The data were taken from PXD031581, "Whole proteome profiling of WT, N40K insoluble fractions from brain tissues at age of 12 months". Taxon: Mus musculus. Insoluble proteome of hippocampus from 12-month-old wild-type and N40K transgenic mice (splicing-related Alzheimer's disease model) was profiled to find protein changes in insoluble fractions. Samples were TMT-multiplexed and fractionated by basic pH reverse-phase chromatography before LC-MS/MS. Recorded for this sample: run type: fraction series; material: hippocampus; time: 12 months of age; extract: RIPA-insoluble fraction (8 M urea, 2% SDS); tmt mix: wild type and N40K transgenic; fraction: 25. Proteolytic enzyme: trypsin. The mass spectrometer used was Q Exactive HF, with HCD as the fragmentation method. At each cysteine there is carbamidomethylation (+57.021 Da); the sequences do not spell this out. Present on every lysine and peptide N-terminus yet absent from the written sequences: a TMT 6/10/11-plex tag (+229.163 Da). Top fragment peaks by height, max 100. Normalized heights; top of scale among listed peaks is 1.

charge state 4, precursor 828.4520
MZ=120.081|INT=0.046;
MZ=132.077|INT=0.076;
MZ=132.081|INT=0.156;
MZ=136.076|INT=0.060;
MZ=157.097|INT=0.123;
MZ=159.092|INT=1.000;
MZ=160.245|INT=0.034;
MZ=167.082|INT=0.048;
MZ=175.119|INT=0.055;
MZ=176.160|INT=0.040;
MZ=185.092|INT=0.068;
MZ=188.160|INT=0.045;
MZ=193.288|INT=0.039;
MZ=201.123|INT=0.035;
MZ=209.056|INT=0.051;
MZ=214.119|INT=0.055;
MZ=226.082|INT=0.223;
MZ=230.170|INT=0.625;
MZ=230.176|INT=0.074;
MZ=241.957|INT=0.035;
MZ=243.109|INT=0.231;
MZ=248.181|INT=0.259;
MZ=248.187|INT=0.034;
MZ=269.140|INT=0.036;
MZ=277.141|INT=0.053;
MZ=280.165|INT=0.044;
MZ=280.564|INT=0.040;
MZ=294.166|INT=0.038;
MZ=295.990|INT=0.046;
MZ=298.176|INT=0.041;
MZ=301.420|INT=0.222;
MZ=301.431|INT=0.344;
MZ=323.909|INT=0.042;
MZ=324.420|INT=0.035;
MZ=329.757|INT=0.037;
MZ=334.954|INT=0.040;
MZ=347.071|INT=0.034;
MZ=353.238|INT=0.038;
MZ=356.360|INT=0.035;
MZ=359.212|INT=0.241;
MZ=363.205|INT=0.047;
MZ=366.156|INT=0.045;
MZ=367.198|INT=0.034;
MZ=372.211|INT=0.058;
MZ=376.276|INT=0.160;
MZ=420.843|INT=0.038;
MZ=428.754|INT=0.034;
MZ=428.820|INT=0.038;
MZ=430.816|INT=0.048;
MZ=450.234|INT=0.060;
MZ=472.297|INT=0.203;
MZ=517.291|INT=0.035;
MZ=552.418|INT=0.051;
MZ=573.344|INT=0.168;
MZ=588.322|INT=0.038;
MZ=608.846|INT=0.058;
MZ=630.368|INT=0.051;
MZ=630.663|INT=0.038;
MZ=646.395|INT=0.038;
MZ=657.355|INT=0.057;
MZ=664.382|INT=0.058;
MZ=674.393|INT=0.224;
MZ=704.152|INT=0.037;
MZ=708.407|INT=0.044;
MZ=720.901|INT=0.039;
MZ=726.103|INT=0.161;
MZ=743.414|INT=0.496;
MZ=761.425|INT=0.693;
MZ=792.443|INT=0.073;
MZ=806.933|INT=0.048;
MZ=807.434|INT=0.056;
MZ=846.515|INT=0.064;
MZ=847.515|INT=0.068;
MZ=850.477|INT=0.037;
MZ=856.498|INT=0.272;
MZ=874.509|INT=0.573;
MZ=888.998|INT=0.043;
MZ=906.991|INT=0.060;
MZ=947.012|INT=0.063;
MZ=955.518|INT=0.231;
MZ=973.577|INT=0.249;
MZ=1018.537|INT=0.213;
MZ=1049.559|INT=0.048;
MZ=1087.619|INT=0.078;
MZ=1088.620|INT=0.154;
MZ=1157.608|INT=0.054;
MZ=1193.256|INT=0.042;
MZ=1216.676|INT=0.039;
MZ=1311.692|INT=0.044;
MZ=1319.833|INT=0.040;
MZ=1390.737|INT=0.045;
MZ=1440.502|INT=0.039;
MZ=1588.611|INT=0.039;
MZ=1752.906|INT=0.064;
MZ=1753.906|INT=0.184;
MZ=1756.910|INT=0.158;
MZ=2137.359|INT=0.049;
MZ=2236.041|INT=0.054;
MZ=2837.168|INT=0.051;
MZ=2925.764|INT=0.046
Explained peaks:
376.276	y1 +K
664.382	y4 +SNS
792.443	y6 +GA
1018.537	y8 +PE
1311.692	y10 +HR
806.933	y13++ +STL
906.991	y15++ +SL
955.518	y16++ +P
359.212	b1 +E
472.297	b2 +L
573.344	b3 +T
674.393	b4 +T
761.425	b5 +S
874.509	b6 +L
973.577	b7 +V
1087.619	b8 +N
1157.608	y9-NH3
947.012	y16-NH3++
743.414	b5-H2O
856.498	b6-H2O
646.395	a4
846.515	a6
157.097	int PS-CO
167.082	int PS-H2O
185.092	int PS
201.123	int SL
214.119	int VN
243.109	int NQ
280.165	int PSL-H2O
294.166	int HR
298.176	int PSL
159.092	imm(W)
230.170	tag ion
807.434	y13++ 13C
847.515	a6 13C
Interpretation: ELTTSLVNQWPSLSTLHRPEGASNSK
Match confidence: confident
Modified residues: only the fixed ones
Error: +2.0 ppm
Intensity explained: 61%
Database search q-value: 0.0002
Observed mass: 3309.779 Da